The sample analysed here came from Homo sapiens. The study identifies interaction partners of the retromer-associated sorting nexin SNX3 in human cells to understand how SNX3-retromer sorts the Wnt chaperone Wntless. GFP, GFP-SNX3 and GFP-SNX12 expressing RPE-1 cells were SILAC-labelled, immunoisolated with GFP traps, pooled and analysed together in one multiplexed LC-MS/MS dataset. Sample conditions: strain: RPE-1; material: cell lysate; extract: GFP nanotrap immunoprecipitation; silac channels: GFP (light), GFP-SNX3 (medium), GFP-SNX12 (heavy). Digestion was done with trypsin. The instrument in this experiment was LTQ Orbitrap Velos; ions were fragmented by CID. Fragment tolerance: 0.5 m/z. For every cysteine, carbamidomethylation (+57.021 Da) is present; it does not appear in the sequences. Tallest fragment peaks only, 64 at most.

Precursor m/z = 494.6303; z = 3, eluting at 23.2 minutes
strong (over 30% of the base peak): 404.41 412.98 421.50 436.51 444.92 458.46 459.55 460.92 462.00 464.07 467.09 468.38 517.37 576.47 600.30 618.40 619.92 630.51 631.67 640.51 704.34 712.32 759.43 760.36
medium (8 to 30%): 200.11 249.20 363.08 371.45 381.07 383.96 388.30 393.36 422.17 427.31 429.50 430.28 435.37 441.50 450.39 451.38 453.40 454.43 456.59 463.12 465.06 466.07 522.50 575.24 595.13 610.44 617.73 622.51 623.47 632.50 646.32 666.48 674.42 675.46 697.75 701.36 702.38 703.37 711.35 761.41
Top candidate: SDQK[Label:13C(6)15N(2)]QEQLLLK[Label:13C(6)15N(2)]K[Label:13C(6)15N(2)]
Probability correct: 99%
Mods: a heavy SILAC label on K4, a heavy SILAC label on K11 and a heavy SILAC label on K12
Elemental formula: C45[13C]18H112N12[15N]6O21
Monoisotopic mass: 1480.8675 Da
Error: +1.0 ppm
Cleavages seen: 6 of 11
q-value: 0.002
Protein: Signal transducer and activator of transcription 1-alpha/beta (STAT1, P42224)
Residues: 190-201
Species: Homo sapiens
Neutral mass: 1480.869 Da
Order taken from the database: S1-D2, Q5-Q7, L10-K12
Peaks accounted for:
404.41,y3
517.37,y4
630.51,y5
576.47,y9++
640.51,y10++
467.09,b4